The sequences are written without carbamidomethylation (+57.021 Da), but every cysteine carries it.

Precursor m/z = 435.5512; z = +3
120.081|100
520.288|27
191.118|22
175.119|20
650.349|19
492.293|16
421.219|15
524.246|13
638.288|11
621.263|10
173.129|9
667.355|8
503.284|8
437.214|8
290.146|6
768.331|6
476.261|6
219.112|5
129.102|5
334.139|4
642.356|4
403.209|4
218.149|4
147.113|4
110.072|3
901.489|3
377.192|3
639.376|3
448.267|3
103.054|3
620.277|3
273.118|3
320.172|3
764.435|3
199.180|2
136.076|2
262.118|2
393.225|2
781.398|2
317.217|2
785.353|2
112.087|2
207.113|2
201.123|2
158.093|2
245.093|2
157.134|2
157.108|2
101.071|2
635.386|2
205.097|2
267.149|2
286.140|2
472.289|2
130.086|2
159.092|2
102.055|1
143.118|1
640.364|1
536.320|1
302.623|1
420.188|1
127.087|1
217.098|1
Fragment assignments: y1 +R = 175.119 | y2 +D = 290.146 | y3 +F = 437.214 | y3²⁺ = 219.112 | y4 +S = 524.246 | y5 +N = 638.288 | y6 +F = 785.353 | b2 +RY = 320.172 | b3 +T = 421.219 | b4 +V = 520.288 | b5 +F = 667.355 | b6 +N = 781.398 | y1-H2O = 157.108 | y1-NH3 = 158.093 | y2-NH3 = 273.118 | y3-NH3 = 420.188 | y5-H2O = 620.277 | y5-NH3 = 621.263 | y6-NH3 = 768.331 | b3-H2O = 403.209 | a3 = 393.225 | a4 = 492.293 | int TV-CO = 173.129 | int TV = 201.123 | int FN = 262.118 | R-NH3 immonium = 112.087 | F immonium = 120.081 | Y immonium = 136.076
Candidate: RYTVFNSFDR
Probability: 99%
Alternative assignments: nothing close
PTMs: none | Calculated mass: 1303.6309 Da | Precursor mass error: +0.6 ppm | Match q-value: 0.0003 | Neutral mass: 1303.632 Da

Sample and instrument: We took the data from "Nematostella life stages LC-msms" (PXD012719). organism=Nematostella vectensis. The enzyme used for digestion was trypsin. MS used: Q Exactive. Fragment peaks have been charge-reduced to 1+ wherever their charge could be determined.